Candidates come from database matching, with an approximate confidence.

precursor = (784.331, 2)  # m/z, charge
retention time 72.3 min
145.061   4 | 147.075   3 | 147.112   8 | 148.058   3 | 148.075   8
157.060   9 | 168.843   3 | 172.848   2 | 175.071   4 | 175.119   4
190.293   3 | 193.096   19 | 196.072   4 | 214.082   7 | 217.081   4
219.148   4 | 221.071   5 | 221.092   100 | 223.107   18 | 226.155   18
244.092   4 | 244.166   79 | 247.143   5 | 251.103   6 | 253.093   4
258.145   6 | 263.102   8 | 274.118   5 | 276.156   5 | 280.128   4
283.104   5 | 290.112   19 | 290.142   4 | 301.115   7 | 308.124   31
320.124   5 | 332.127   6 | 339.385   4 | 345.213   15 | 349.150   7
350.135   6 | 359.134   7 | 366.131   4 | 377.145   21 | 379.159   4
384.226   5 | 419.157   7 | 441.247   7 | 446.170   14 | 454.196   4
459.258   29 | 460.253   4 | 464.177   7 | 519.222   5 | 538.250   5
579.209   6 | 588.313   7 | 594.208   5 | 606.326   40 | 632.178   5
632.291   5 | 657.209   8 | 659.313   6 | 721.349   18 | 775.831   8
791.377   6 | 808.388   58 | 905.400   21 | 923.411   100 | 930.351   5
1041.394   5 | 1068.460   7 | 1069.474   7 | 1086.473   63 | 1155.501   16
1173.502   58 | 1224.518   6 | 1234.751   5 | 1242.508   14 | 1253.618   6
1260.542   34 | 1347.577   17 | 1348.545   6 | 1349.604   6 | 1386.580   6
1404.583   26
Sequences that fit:
1. YGSSSYDSDFGGTPK | 0.99
PTMs: none
Chemical formula: C68H94N16O27
Explained intensity: 80%
Cleavages seen: 13 of 14
Taxon: Bdellovibrio bacteriovorus
Residues whose order the peaks leave open: none
Labelled peaks: 923.411 y9; 221.092 b2; 244.166 y2; 1086.473 y10; 808.388 y8; 1173.502 y11; 606.326 y6; 1260.542 y12; 308.124 b3; 459.258 y5; 1404.583 y14; 377.145 b4-H2O; 905.400 y9-H2O; 193.096 a2; 290.112 b3-H2O; 721.349 y7; 223.107 int(SY-CO); 226.155 y2-H2O; 1347.577 y13; 1155.501 y11-H2O; 345.213 y3; 1242.508 y12-H2O; 157.060 int(SS-H2O); 775.831 prec-NH3++; 263.102 int(DF); 147.112 y1; 588.313 y6-H2O; 464.177 b5-H2O; 441.247 y5-H2O; 1068.460 y10-H2O; 1386.580 y14-H2O; 332.127 int(SDF-H2O); 251.103 int(SY); 350.135 int(SDF); 384.226 y4-H2O; 320.124 int(DFG); 175.071 int(SS); 366.131 int(SYD); 145.061 int(GS); 280.128 a3; 147.075 int(SS-CO)

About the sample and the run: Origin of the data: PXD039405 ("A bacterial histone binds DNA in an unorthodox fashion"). The study tests whether the histone-fold protein Bd0055 is an abundant chromatin component in the predatory bacterium Bdellovibrio bacteriovorus. Label-free proteomics was done on whole cell extracts of attack-phase cells and on sucrose-gradient fractions (soluble top fraction versus nucleoid fraction) to measure protein abundance and nucleoid enrichment. This deposit holds whole cell extract runs and top-fraction runs, each in duplicate. Recorded for this sample: organism: Bdellovibrio bacteriovorus; material: cells; extract: whole cell extract; method: Q Exactive, HCD, 120 min gradient. The peptides result from digestion with trypsin. Fragmentation technique: HCD.